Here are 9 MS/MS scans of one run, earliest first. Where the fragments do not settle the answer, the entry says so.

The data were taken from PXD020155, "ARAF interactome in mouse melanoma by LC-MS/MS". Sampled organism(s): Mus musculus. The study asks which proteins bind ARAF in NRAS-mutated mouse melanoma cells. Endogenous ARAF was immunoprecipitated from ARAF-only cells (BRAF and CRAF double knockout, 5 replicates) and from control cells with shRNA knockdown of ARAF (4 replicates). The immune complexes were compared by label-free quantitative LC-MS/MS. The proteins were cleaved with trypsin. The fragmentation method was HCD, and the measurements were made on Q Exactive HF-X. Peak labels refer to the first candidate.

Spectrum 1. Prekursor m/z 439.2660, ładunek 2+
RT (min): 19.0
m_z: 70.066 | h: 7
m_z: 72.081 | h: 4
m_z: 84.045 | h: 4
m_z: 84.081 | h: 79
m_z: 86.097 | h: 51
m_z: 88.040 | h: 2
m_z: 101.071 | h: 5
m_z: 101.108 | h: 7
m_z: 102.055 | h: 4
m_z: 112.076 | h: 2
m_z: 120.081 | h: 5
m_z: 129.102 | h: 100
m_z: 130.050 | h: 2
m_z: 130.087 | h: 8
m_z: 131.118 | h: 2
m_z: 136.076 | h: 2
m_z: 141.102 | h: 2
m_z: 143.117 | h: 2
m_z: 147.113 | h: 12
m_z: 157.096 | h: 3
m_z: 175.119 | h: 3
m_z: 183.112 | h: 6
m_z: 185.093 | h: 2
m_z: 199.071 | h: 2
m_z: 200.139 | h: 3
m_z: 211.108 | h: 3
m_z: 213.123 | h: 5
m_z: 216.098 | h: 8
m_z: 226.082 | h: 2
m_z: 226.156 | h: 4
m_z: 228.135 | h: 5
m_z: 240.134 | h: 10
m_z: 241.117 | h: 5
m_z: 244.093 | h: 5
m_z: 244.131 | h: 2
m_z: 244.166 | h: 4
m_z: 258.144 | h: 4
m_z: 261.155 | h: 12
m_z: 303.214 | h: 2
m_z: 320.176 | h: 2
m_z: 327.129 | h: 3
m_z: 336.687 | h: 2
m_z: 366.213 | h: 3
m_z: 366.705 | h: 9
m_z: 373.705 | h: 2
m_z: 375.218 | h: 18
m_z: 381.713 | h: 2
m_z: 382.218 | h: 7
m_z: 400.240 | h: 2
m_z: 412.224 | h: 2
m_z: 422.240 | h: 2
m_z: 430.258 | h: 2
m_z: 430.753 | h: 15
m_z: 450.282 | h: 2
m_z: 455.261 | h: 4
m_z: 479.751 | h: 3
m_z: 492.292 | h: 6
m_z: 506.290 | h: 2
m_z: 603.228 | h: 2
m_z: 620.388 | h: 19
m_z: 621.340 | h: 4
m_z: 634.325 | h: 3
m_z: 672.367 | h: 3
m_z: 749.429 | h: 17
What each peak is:
129.102 y1-H2O
84.081 immonium K-NH3
86.097 immonium L/I
620.388 y5
375.218 y6²⁺
749.429 y6
430.753 precursor-NH3²⁺
147.113 y1
240.134 b2-H2O
366.705 y6-NH3²⁺
130.087 y1-NH3
101.108 a1
120.081 immonium F
241.117 b2-NH3
102.055 immonium E
84.045 immonium E-H2O
258.144 b2
366.213 b6²⁺
303.214 y2
430.258 precursor-H2O²⁺
450.282 y3
Top candidate: KEGLFRK (prob. 75%)

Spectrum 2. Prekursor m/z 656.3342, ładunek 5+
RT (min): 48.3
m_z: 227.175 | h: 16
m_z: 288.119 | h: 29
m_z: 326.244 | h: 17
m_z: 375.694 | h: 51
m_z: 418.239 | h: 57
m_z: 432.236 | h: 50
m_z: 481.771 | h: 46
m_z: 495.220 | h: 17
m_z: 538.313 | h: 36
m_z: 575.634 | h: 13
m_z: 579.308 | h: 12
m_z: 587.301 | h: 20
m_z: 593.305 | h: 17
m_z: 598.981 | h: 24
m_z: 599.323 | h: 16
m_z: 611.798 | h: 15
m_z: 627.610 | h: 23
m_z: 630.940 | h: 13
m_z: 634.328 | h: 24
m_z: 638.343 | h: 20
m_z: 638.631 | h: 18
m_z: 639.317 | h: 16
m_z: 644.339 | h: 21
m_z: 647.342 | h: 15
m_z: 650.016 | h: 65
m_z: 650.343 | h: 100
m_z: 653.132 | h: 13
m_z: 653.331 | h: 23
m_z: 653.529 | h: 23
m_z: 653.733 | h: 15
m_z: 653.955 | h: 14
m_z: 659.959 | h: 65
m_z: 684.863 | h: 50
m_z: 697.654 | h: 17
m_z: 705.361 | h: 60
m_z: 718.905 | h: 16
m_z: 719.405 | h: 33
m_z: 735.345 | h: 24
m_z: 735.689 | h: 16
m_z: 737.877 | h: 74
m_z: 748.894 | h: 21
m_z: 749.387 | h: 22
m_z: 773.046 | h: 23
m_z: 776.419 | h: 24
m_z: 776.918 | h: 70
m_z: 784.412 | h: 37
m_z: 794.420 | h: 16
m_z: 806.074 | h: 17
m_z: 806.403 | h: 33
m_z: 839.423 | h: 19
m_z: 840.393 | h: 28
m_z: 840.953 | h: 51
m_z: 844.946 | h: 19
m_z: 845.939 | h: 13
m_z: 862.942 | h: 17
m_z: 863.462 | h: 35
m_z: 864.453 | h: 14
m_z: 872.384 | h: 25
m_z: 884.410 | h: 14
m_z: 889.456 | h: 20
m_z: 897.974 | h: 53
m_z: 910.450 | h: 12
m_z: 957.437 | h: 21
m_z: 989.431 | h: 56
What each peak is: no assignments
Top candidate: unknown

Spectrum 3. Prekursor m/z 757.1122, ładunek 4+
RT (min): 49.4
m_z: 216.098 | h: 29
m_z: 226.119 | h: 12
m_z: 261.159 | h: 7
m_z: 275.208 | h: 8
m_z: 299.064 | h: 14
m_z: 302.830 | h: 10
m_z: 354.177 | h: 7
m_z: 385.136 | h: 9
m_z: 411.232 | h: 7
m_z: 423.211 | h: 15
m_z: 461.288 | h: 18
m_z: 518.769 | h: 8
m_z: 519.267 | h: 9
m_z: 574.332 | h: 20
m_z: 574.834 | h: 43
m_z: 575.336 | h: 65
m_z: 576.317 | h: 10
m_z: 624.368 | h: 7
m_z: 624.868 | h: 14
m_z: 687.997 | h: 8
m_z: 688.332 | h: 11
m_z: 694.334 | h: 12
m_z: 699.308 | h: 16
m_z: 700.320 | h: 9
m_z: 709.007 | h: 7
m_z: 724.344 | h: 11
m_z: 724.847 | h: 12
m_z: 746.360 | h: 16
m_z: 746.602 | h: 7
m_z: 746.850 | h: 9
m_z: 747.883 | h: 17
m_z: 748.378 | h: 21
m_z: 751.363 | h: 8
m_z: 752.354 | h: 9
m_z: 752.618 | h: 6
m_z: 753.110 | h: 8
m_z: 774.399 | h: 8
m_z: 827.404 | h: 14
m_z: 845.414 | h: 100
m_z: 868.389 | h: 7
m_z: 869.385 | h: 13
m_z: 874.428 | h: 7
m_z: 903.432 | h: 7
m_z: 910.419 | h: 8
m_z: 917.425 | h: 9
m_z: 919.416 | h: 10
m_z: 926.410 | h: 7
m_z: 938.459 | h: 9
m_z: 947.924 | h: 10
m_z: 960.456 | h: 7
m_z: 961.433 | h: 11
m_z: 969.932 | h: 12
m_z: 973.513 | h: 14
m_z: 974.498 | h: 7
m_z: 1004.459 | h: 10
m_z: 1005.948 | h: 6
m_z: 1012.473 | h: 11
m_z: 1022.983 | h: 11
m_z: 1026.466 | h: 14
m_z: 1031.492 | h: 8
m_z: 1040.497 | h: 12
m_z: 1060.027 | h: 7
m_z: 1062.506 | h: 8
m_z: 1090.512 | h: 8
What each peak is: no assignments
Top candidate: unknown

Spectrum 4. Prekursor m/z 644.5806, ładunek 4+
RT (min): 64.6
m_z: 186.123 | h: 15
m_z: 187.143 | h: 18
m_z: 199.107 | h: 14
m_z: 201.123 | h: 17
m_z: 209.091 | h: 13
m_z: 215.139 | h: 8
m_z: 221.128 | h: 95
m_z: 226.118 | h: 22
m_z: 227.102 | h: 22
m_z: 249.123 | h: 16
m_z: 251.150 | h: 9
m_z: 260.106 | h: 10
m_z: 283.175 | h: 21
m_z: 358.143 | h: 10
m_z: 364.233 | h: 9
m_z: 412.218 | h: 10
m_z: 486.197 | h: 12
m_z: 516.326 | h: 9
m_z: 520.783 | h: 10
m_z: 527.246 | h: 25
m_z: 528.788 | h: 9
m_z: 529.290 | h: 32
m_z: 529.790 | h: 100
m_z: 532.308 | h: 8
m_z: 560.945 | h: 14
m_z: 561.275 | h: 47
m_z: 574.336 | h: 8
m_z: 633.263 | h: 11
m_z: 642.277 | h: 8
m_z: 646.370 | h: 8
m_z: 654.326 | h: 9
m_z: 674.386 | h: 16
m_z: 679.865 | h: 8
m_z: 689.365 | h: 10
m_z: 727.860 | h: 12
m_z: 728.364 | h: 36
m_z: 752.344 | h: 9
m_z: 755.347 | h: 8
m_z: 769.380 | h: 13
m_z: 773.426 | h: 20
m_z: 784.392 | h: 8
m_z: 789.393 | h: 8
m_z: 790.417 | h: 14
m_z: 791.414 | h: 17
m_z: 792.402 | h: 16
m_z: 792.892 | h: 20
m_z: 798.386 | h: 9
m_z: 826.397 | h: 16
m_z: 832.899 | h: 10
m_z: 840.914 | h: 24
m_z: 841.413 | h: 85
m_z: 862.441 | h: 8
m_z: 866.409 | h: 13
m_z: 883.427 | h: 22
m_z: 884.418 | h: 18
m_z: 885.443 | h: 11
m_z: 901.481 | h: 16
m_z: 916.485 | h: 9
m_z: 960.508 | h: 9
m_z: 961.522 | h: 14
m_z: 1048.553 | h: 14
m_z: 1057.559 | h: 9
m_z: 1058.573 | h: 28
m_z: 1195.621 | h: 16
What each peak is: no assignments
Top candidate: not identified
Part of the spectrum fits: TFPEMQFFQQENVRK, charge 3, m/z 643.65; its peaks: b2 249.123, y4 516.326, y6 773.426, y7 901.481, y8 1048.553, y9 1195.621

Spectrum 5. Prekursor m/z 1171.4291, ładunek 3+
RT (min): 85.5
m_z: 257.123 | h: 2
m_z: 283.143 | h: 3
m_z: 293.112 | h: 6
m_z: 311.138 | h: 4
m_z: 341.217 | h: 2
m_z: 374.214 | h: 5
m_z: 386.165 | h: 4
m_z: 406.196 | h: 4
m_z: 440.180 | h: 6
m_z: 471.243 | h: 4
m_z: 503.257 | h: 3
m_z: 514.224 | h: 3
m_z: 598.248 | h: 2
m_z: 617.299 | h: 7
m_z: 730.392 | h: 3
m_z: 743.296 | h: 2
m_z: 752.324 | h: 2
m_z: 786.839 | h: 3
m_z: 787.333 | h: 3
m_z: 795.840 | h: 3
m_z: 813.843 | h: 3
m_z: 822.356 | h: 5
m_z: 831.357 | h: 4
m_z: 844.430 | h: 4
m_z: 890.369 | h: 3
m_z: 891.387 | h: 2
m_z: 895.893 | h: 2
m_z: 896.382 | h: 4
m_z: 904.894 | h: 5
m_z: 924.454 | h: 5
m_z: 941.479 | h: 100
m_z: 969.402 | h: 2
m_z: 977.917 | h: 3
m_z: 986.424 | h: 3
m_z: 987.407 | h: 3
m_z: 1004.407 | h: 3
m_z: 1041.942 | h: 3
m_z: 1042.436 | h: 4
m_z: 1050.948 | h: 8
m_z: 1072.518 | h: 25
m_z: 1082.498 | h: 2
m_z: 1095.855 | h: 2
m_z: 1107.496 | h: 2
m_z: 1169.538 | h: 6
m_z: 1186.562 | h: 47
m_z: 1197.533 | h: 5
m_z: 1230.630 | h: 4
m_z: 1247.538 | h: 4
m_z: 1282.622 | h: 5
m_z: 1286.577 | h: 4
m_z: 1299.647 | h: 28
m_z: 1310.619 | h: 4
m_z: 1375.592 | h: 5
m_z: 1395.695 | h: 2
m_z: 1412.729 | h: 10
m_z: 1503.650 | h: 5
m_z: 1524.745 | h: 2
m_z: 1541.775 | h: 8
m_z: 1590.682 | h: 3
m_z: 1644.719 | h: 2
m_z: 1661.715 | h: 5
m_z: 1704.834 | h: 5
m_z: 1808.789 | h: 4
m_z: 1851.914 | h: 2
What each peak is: no assignments
Top candidate: no peptide assigned

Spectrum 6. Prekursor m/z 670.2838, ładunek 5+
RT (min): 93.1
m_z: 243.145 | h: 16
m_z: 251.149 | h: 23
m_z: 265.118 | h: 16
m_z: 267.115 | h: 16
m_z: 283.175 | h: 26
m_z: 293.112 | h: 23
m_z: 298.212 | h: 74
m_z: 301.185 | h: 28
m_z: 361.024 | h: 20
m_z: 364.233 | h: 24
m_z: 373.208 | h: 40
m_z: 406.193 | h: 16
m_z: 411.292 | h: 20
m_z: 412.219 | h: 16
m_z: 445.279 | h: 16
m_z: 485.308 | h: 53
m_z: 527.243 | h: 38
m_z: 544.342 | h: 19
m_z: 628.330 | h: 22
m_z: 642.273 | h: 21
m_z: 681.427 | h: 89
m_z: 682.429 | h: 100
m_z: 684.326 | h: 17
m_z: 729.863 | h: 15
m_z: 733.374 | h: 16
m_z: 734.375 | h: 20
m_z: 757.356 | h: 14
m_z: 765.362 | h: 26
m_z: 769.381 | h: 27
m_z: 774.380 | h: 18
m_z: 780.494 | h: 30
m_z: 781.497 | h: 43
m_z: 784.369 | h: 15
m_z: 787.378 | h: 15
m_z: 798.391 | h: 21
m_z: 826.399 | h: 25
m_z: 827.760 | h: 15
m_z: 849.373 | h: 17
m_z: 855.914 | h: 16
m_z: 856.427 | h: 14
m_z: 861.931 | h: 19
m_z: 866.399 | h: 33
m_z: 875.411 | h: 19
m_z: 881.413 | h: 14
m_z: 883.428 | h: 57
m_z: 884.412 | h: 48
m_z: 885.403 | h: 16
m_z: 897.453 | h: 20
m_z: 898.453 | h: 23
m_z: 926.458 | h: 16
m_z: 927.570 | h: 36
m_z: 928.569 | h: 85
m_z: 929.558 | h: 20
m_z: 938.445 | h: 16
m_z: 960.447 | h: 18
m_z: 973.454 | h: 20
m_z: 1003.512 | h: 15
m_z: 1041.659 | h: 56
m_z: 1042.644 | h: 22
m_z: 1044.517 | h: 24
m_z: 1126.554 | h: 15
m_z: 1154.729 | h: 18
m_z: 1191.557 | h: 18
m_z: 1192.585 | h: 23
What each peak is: no assignments
Top candidate: unknown

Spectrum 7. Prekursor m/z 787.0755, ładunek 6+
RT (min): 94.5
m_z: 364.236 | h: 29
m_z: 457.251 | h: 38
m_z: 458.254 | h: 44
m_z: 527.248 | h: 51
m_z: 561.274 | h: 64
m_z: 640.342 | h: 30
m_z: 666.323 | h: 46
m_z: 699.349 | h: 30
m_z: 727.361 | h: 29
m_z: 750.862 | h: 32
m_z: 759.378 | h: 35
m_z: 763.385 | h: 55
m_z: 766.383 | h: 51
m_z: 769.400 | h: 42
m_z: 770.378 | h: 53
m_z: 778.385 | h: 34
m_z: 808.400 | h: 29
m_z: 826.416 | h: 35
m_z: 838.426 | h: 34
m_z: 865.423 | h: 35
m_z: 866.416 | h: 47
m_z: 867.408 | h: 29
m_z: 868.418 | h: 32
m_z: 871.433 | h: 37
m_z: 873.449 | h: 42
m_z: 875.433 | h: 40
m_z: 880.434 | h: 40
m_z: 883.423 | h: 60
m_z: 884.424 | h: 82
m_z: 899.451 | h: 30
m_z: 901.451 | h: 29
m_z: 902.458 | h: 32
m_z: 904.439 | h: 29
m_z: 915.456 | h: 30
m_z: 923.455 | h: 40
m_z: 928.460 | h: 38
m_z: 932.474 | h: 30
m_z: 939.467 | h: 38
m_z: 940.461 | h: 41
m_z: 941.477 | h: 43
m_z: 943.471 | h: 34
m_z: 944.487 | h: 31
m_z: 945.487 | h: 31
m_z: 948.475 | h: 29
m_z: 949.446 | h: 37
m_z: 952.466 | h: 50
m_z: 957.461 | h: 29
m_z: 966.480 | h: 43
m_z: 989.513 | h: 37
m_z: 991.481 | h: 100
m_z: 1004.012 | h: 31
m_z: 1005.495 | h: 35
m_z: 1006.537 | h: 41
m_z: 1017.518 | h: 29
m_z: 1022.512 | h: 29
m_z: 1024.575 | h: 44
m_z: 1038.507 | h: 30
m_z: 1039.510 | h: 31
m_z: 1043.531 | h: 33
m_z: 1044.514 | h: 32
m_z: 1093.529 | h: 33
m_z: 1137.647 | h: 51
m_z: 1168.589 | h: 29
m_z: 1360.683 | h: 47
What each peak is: no assignments
Top candidate: no peptide assigned

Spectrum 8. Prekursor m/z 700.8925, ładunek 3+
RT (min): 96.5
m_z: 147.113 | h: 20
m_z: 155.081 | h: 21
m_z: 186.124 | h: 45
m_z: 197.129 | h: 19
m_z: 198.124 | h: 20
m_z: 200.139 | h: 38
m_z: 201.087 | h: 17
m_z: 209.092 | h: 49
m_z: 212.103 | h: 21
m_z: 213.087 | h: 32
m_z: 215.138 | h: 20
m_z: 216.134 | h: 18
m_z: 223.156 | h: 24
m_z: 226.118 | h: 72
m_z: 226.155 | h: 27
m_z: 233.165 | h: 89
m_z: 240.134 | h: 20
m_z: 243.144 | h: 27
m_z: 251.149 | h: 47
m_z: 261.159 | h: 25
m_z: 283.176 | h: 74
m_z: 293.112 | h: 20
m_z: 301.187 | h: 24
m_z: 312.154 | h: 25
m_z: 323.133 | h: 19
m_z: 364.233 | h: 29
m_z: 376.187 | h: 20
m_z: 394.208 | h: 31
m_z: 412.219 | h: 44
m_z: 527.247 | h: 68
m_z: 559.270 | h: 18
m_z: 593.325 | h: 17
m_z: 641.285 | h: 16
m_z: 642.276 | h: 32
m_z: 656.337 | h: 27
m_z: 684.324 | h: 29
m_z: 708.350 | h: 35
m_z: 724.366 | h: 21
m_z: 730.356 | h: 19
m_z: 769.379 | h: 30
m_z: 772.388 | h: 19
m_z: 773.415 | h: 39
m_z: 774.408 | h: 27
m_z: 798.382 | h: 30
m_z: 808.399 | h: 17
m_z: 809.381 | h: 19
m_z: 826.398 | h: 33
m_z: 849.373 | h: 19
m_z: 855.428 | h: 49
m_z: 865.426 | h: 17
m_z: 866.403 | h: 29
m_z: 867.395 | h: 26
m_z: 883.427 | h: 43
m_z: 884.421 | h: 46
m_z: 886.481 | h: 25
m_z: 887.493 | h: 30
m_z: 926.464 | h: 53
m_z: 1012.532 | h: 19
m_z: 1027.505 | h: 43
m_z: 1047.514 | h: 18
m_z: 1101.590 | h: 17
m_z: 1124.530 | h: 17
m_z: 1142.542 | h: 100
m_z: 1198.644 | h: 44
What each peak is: no assignments
Top candidate: no confident match
Part of the spectrum fits: FLDTAFDLDAFK, charge 2, m/z 701.85; its peaks: y1 147.113, b2 261.159, b3 376.187, y5 593.325, y7 855.428, y8 926.464, y9 1027.505, y10 1142.542

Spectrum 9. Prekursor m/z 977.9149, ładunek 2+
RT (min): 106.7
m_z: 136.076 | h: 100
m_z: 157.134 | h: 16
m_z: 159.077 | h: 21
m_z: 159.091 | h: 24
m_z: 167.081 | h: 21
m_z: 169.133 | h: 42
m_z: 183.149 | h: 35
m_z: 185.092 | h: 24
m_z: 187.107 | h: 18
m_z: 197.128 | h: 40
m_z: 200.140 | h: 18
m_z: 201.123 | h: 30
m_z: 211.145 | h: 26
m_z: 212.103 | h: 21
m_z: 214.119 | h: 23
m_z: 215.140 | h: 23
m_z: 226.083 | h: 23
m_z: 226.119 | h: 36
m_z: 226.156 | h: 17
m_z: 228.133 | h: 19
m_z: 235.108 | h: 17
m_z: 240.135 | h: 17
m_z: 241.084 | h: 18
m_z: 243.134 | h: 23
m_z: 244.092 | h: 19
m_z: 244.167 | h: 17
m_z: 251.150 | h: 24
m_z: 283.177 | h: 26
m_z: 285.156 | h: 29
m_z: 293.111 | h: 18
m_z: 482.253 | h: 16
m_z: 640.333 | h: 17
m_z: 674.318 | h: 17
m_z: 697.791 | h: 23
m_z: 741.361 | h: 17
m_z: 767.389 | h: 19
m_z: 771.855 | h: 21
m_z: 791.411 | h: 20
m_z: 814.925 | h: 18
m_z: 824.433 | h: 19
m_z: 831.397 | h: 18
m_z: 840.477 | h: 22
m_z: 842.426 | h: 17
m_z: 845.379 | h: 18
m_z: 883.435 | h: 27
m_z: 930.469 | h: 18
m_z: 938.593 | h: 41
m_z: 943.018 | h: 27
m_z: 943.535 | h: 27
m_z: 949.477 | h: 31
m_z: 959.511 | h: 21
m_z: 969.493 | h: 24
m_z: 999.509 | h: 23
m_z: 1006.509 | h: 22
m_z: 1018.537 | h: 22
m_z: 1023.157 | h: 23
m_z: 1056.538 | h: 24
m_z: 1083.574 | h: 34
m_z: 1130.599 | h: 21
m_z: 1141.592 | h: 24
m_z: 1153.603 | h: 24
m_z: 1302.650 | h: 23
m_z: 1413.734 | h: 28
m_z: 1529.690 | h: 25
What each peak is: no assignments
Top candidate: not identified